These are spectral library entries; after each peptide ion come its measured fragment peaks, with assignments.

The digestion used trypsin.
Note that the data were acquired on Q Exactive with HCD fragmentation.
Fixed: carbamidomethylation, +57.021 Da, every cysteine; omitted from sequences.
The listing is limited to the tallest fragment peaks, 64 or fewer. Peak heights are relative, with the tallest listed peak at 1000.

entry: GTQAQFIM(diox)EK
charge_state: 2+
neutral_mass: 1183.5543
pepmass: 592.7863
MZ: [110.071, 113.071, 120.081, 127.050, 129.102, 130.086, 131.082, 136.063, 136.076, 141.066, 147.113, 152.057, 158.092, 159.076, 167.055, 172.071, 173.092, 175.119, 177.102, 184.072, 200.103, 229.094, 239.094, 241.093, 258.145, 269.123, 274.119, 276.157, 285.009, 286.114, 287.136, 293.079, 299.061, 303.020, 311.135, 319.173, 325.125, 331.140, 333.156, 347.171, 348.167, 355.069, 373.080, 388.162, 418.995, 424.188, 439.184, 462.210, 472.192, 504.745, 545.303, 552.265, 577.036, 580.283, 637.302, 694.325, 699.336, 761.373, 809.381, 810.366, 827.391, 841.386, 898.422, 955.434]
relInt: [62, 84, 212, 59, 126, 76, 87, 65, 76, 242, 103, 74, 101, 102, 136, 89, 69, 188, 66, 100, 87, 100, 282, 112, 81, 152, 64, 54, 483, 72, 81, 52, 258, 88, 112, 67, 172, 70, 108, 65, 79, 1000, 71, 74, 113, 71, 327, 60, 113, 97, 80, 181, 125, 109, 240, 832, 234, 88, 58, 114, 80, 204, 339, 120]
annotation: [null, null, "imm F", null, "y1-H2O", "y1-NH3", "a2", null, null, "b2-H2O", "y1", null, null, "b2", null, null, null, null, null, null, null, null, null, null, "y2-H2O", "b3-H2O", null, "y2", null, null, "b3", null, null, null, null, null, null, null, null, "AQF internal", null, null, null, null, null, "FIM(diox) internal", "y3", null, null, "y8-H2O 2+", null, "y4", null, null, null, null, "y5", null, "y6-H2O", "y6-NH3", "y6", null, "y7", null]
ID confidence: good, 90%

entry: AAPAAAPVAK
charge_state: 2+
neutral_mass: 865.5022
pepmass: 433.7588
MZ: [110.072, 112.087, 115.087, 120.081, 129.102, 130.086, 136.076, 141.102, 143.082, 147.113, 156.077, 158.092, 159.076, 167.055, 169.052, 169.097, 169.133, 175.119, 180.102, 183.111, 183.149, 185.165, 187.071, 190.081, 197.128, 200.139, 201.123, 213.159, 215.138, 216.113, 218.150, 232.140, 240.134, 247.128, 268.165, 311.171, 339.201, 344.975, 345.225, 346.973, 361.026, 362.024, 362.721, 363.024, 364.022, 375.234, 402.242, 408.222, 410.237, 414.270, 415.036, 417.035, 459.267, 485.305, 488.320, 507.293, 556.344, 574.298, 604.306, 605.305, 627.382, 640.270, 724.434, 888.412]
relInt: [293, 111, 344, 162, 705, 248, 348, 695, 150, 492, 89, 200, 142, 84, 88, 583, 81, 705, 273, 96, 169, 272, 104, 81, 123, 111, 82, 86, 93, 96, 338, 74, 278, 108, 151, 329, 108, 394, 133, 347, 236, 191, 916, 571, 109, 440, 90, 89, 77, 753, 338, 96, 298, 134, 285, 102, 691, 186, 122, 175, 1000, 78, 177, 150]
annotation: [null, null, "a2", null, "y1-H2O", "y1-NH3", null, null, "b2", "y1", null, null, null, null, null, null, null, null, null, null, null, null, null, null, null, "y2-H2O", "y2-NH3", null, null, null, "y2", null, "b3", null, "APV internal", "b4", "AAPV internal", null, null, null, null, null, "y8 2+", null, null, null, null, "PAAAP internal", null, "y4", null, null, null, "y5", null, "PAAAPV internal", "y6", null, null, null, "y7", null, "y8", null]
ID confidence: firm, 99%

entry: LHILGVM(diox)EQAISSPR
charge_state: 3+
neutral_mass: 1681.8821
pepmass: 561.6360
MZ: [110.071, 120.081, 129.066, 129.102, 130.086, 136.042, 136.075, 143.118, 147.076, 147.113, 157.133, 158.092, 159.092, 166.060, 173.128, 175.119, 185.129, 187.070, 199.180, 201.123, 204.097, 207.112, 215.101, 216.097, 219.149, 228.134, 235.107, 240.098, 247.144, 249.159, 251.150, 255.145, 258.108, 260.196, 272.170, 277.154, 286.139, 293.081, 317.180, 342.176, 359.204, 364.233, 421.139, 446.235, 477.317, 501.015, 516.041, 520.320, 534.342, 544.298, 559.319, 563.295, 630.356, 633.408, 669.338, 740.377, 758.410, 796.438, 839.437, 845.451, 910.475, 925.471, 1025.504, 1053.534]
relInt: [292, 283, 171, 260, 76, 161, 468, 109, 74, 212, 114, 86, 91, 64, 68, 330, 83, 122, 76, 98, 94, 110, 170, 71, 247, 177, 68, 146, 352, 122, 416, 318, 76, 85, 135, 65, 165, 246, 111, 69, 183, 397, 66, 1000, 120, 123, 143, 84, 144, 134, 790, 95, 619, 448, 153, 335, 106, 284, 97, 75, 145, 91, 99, 73]
annotation: ["imm H", null, null, null, null, null, null, null, null, null, "AI-CO internal", "y1-NH3", null, null, "IS-CO internal", "y1", "AI internal", null, null, "IS internal", null, null, null, null, null, null, null, "EQ-H2O internal", null, null, "b2", "y2-NH3", "EQ internal", null, "y2", null, null, "M(diox)E internal", null, "y3-NH3", "y3", "b3", "M(diox)EQ internal", "y4", "b4", null, null, null, "b5", null, "y5", null, "y6", "b6", null, null, "y7", "b7", null, null, null, "b8", null, "b9"]
ID confidence: good, 90%

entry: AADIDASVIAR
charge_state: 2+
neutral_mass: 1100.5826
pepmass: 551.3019
MZ: [110.071, 112.087, 115.087, 120.081, 129.066, 129.102, 130.065, 130.086, 136.075, 141.066, 141.102, 143.081, 147.113, 155.082, 157.097, 158.092, 159.076, 166.053, 175.119, 183.112, 186.087, 186.124, 187.071, 199.108, 199.180, 201.123, 205.100, 215.138, 217.134, 229.116, 243.133, 246.156, 258.108, 263.105, 267.108, 300.155, 342.214, 343.194, 344.145, 355.162, 359.238, 373.177, 415.176, 447.231, 458.307, 545.339, 573.219, 616.376, 641.306, 643.342, 644.342, 660.258, 713.385, 731.402, 747.293, 755.365, 759.377, 844.489, 860.370, 868.454, 874.394, 875.385, 959.510, 989.418]
relInt: [155, 40, 382, 57, 38, 174, 30, 56, 130, 53, 33, 451, 65, 56, 56, 39, 32, 56, 233, 39, 58, 62, 71, 73, 98, 478, 38, 144, 64, 97, 156, 69, 769, 291, 32, 35, 41, 97, 65, 42, 80, 38, 38, 37, 72, 243, 85, 548, 39, 81, 114, 38, 37, 1000, 137, 42, 30, 222, 132, 34, 44, 40, 302, 36]
annotation: [null, "imm R-NH3", "a2", null, null, null, null, null, null, "AS-H2O internal", null, "b2", null, null, null, "y1-NH3", "AS internal", null, "y1", null, null, null, "AD internal", null, null, "DI-CO internal", null, null, null, "DI internal", null, "y2", "b3", null, null, "ADI internal", "y3-NH3", null, "DID internal", null, "y3", null, null, null, "y4", "y5", null, "y6", null, null, null, null, null, "y7", null, null, null, "y8", null, null, null, null, "y9", null]
ID confidence: firm, 99%